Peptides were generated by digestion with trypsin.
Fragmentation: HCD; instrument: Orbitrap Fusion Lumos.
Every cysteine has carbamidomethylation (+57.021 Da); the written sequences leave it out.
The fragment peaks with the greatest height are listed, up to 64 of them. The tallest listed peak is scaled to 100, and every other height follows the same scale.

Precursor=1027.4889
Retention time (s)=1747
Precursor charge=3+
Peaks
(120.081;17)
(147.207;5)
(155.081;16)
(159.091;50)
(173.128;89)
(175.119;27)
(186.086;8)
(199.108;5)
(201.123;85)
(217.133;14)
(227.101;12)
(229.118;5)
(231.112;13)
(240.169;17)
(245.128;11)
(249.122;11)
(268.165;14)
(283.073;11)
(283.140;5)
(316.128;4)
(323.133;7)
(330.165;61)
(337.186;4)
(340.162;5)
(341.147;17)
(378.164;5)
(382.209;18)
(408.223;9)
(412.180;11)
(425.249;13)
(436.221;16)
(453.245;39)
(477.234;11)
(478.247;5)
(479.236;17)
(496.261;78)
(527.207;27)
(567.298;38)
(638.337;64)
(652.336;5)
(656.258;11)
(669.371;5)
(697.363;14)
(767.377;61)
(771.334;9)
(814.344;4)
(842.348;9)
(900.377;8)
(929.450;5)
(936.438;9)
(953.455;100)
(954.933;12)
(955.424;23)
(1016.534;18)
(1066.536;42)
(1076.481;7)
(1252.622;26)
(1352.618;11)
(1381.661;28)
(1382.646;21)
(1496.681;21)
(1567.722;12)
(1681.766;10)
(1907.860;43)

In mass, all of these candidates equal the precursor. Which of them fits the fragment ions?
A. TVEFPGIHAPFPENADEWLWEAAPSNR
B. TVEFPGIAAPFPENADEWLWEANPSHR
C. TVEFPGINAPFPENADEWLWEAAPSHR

C

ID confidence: confident
Identified fragments: 120.081 F immonium | 155.081 internal PG | 159.091 W immonium | 173.128 a2 | 175.119 y1 | 186.086 internal NA | 199.108 internal PE-CO | 201.123 b2 | 217.133 internal FP-CO | 227.101 internal PE | 229.118 internal VE | 245.128 internal FP | 268.165 internal PGI | 283.140 internal NAP | 316.128 internal EW | 323.133 internal PEN-H2O | 330.165 b3 | 341.147 internal PEN | 382.209 internal PGIN | 412.180 internal PENA | 453.245 internal PGINA | 477.234 b4 | 478.247 y4-H2O | 479.236 y4-NH3 | 496.261 y4 | 527.207 internal PENAD | 567.298 y5 | 638.337 y6 | 767.377 y7 | 936.438 y8-NH3 | 953.455 y8 | 1066.536 y9 | 1252.622 y10 | 1381.661 y11 | 1382.646 b13-NH3 | 1496.681 y12 | 1567.722 y13 | 1681.766 y14 | 1907.860 y16